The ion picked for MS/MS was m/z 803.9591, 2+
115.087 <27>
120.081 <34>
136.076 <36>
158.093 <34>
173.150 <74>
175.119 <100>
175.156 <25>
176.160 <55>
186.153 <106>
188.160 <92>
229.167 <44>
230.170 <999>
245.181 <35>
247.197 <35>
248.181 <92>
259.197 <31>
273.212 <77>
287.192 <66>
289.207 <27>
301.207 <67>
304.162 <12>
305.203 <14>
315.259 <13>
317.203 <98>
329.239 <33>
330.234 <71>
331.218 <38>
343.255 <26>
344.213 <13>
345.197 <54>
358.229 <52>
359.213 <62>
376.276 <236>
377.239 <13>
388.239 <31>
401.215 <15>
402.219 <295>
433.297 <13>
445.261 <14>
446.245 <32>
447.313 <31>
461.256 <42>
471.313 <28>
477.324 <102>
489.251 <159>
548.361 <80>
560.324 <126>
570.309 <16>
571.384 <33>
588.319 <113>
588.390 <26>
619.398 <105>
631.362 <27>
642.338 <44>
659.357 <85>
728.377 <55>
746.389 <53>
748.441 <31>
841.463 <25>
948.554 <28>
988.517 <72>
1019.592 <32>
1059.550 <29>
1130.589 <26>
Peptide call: [TMT6plex]-GDSVASIEAATK[TMT6plex] - confident
Modified residues: a TMT 6/10/11-plex tag on the N-terminus and a TMT 6/10/11-plex tag on K12 | Formula: C63[13C]8H121N15[15N]2O24 | Calculated mass: 1605.8979 Da | Error: +3.5 ppm | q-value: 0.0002 | Neutral mass: 1605.904 Da | Order not fixed by the main ion series: none
Identified fragments:
115.087 <27> (none)
120.081 <34> (none)
136.076 <36> (none)
158.093 <34> (none)
173.150 <74> (none)
175.119 <100> (none)
175.156 <25> (none)
176.160 <55> (none)
186.153 <106> (none)
188.160 <92> (none)
229.167 <44> (none)
230.170 <999> (whole tag)
245.181 <35> (none)
247.197 <35> (none)
248.181 <92> (none)
259.197 <31> (a1)
273.212 <77> (none)
287.192 <66> (b1)
289.207 <27> (none)
301.207 <67> (none)
304.162 <12> (none)
305.203 <14> (none)
315.259 <13> (none)
317.203 <98> (none)
329.239 <33> (none)
330.234 <71> (none)
331.218 <38> (none)
343.255 <26> (none)
344.213 <13> (none)
345.197 <54> (none)
358.229 <52> (none)
359.213 <62> (none)
376.276 <236> (y1)
377.239 <13> (none)
388.239 <31> (none)
401.215 <15> (none)
402.219 <295> (b2)
433.297 <13> (none)
445.261 <14> (none)
446.245 <32> (none)
447.313 <31> (none)
461.256 <42> (a3)
471.313 <28> (none)
477.324 <102> (y2)
489.251 <159> (b3)
548.361 <80> (y3)
560.324 <126> (a4)
570.309 <16> (b4-H2O)
571.384 <33> (none)
588.319 <113> (b4)
588.390 <26> (none)
619.398 <105> (y4)
631.362 <27> (a5)
642.338 <44> (none)
659.357 <85> (b5)
728.377 <55> (b6-H2O)
746.389 <53> (b6)
748.441 <31> (y5)
841.463 <25> (b7-H2O)
948.554 <28> (y7)
988.517 <72> (b8)
1019.592 <32> (y8)
1059.550 <29> (b9)
1130.589 <26> (b10)

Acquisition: Material from Emiliania huxleyi was analysed. Protease for the digest: trypsin. The measurements used Q Exactive HF as the mass spectrometer and HCD for fragmentation.